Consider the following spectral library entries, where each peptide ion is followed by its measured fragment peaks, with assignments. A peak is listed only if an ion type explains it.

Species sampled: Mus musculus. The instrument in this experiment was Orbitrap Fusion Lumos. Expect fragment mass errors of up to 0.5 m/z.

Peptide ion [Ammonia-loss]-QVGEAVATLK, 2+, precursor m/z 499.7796
129.1 | 40 <y1-H2O> / 147.1 | 50 <y1> / 183.1 | 75 <a2> /
211.2 | 40 <b2> / 240.2 | 16 <a3> / 242.1 | 23 <y2-H2O> /
260.2 | 39 <y2> / 268.2 | 17 <b3> / 361.3 | 45 <y3> /
397.3 | 27 <b4> / 414.3 | 19 <y4-H2O> / 432.3 | 81 <y4> /
433.3 | 19 <y4 iso1> / 468.2 | 24 <b5> / 531.3 | 42 <y5> /
602.4 | 100 <y6> / 603.3 | 29 <y6 iso1> / 788.5 | 15 <y8>
Reliability: 0.99

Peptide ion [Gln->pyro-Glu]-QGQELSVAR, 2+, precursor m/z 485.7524
141.1 | 8 <a2> / 157.1 | 7 <y1-H2O> / 158.0 | 9 <y1-NH3> /
169.1 | 16 <b2> / 175.1 | 37 <y1> / 229.2 | 13 <y2-NH3> /
246.2 | 30 <y2> / 269.1 | 9 <a3> / 280.1 | 7 <b3-NH3> /
297.1 | 60 <b3> / 345.2 | 22 <y3> / 409.1 | 8 <b4-NH3> /
426.2 | 15 <b4> / 432.2 | 100 <y4> / 433.2 | 13 <y4 iso1> /
545.3 | 38 <y5> / 546.3 | 15 <y5 iso1> / 656.3 | 8 <y6-H2O> /
674.3 | 23 <y6> / 675.3 | 10 <y6 iso1>
Reliability: 0.99

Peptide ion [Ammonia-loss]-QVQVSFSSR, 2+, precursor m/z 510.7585
158.0 | 7 <y1-NH3> / 175.2 | 22 <y1> / 183.1 | 52 <a2> /
211.2 | 25 <b2> / 245.2 | 9 <y2-NH3> / 262.2 | 9 <y2> /
311.2 | 7 <a3> / 332.2 | 11 <y3-NH3> / 339.2 | 72 <b3> /
349.2 | 24 <y3> / 350.2 | 5 <y3 iso1> / 496.3 | 30 <y4> /
497.2 | 7 <y4 iso1> / 565.4 | 6 <y5-H2O> / 583.3 | 100 <y5> /
584.3 | 31 <y5 iso1> / 682.4 | 39 <y6> / 683.4 | 9 <y6 iso1> /
793.4 | 6 <y7-NH3> / 810.6 | 5 <y7>
Reliability: 0.99

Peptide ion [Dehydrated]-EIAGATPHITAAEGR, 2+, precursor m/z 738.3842
175.2 | 26 <y1> / 207.1 | 17 <b2-H2O> / 232.1 | 33 <y2> /
296.2 | 45 <b3> / 353.2 | 71 <b4> / 424.2 | 24 <b5> /
427.9 | 38 <y8²⁺> / 432.3 | 17 <y4> / 476.5 | 41 <y9²⁺> /
503.3 | 19 <y5> / 525.3 | 13 <b6> / 591.0 | 13 <y12²⁺> /
604.3 | 67 <y6> / 605.2 | 19 <y6 iso1> / 717.3 | 55 <y7> /
718.4 | 13 <y7 iso1> / 759.4 | 15 <b8> / 854.4 | 20 <y8> /
872.4 | 17 <b9> / 951.5 | 100 <y9> / 952.5 | 45 <y9 iso1> /
1052.6 | 11 <y10>
Reliability: 0.99

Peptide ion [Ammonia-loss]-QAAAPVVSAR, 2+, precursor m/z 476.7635
155.1 | 5 <a2> / 158.1 | 4 <y1-NH3> / 175.1 | 24 <y1> /
183.1 | 5 <b2> / 226.1 | 18 <a3> / 229.2 | 5 <y2-NH3> /
246.2 | 4 <y2> / 254.1 | 15 <b3> / 297.2 | 8 <a4> /
315.0 | 12 <y6²⁺> / 316.2 | 6 <y3-NH3> / 325.3 | 5 <b4> /
333.2 | 16 <y3> / 415.2 | 6 <y4-NH3> / 432.3 | 51 <y4> /
433.3 | 10 <y4 iso1> / 531.4 | 28 <y5> / 532.3 | 6 <y5 iso1> /
611.4 | 4 <y6-NH3> / 628.3 | 100 <y6> / 629.3 | 24 <y6 iso1>
Reliability: 0.99